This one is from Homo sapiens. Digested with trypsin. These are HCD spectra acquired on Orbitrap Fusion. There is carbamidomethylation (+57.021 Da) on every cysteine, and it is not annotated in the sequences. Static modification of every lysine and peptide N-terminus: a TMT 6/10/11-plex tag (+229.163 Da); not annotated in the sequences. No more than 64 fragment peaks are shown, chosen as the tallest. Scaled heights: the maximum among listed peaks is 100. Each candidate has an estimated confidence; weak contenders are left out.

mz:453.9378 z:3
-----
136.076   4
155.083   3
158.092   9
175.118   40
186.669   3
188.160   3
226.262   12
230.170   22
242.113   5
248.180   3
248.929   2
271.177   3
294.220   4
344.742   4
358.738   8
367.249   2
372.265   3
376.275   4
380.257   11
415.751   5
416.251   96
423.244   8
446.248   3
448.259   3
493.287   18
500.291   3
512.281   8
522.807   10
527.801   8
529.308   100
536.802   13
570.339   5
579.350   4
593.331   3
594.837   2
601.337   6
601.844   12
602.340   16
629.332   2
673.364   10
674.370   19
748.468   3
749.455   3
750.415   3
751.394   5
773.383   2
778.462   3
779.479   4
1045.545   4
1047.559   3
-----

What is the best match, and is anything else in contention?
KEDPGSLR
Assignment confidence: 0.98
Other candidates: n/a

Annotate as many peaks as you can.
155.083 internal-PG | 158.092 y1-NH3+ | 175.118 y1+ | 230.170 whole tag | 242.113 internal-PGS | 271.177 y2-NH3+ | 294.220 b1++ | 358.738 b2++ | 416.251 b3++ | 448.259 parent-NH3+++ | 493.287 b5++ | 512.281 y5-NH3+ | 527.801 b6-H2O++ | 529.308 y5+ | 536.802 b6++ | 773.383 y7+

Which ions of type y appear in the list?
y1, y5 and y7.